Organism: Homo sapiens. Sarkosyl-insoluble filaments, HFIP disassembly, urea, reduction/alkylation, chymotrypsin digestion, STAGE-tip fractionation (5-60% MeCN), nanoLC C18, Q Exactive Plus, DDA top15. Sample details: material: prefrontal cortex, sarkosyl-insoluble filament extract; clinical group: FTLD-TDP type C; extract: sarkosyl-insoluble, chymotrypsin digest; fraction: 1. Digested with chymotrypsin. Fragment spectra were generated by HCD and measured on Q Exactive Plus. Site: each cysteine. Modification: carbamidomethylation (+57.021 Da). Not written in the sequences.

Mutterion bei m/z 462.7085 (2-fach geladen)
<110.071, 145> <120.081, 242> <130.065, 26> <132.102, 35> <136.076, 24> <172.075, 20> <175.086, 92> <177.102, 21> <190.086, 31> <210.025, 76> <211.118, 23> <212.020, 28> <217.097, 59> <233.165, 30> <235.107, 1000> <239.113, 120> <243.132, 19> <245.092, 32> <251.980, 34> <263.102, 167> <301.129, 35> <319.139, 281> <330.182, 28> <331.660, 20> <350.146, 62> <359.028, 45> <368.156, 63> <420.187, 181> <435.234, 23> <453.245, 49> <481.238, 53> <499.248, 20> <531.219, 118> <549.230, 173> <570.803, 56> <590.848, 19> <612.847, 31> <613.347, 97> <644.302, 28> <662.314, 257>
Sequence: DFIETHY
Reliability: firm
Close rivals: -
Calculated mass: 923.4025 Da
Mass error: -0.1 ppm
Explained intensity: 79%
Source protein: Ferritin heavy chain (FTH1, P02794)
Residues: 132-138
Observed mass: 923.402 Da
Termini: one end was not made by the enzyme
Peak annotations:
<110.071, 145>(imm(H)) <120.081, 242>(imm(F)) <130.065, 26>(n/a) <132.102, 35>(n/a) <136.076, 24>(imm(Y)) <172.075, 20>(n/a) <175.086, 92>(n/a) <177.102, 21>(n/a) <190.086, 31>(n/a) <210.025, 76>(n/a) <211.118, 23>(internal-TH-CO) <212.020, 28>(n/a) <217.097, 59>(n/a) <233.165, 30>(n/a) <235.107, 1000>(a2) <239.113, 120>(internal-TH) <243.132, 19>(internal-IE) <245.092, 32>(b2-H2O) <251.980, 34>(n/a) <263.102, 167>(b2) <301.129, 35>(y2-H2O) <319.139, 281>(y2) <330.182, 28>(n/a) <331.660, 20>(y5++) <350.146, 62>(internal-ETH-H2O) <359.028, 45>(n/a) <368.156, 63>(internal-ETH) <420.187, 181>(y3) <435.234, 23>(n/a) <453.245, 49>(n/a) <481.238, 53>(internal-IETH) <499.248, 20>(n/a) <531.219, 118>(y4-H2O) <549.230, 173>(y4) <570.803, 56>(n/a) <590.848, 19>(n/a) <612.847, 31>(n/a) <613.347, 97>(n/a) <644.302, 28>(y5-H2O) <662.314, 257>(y5)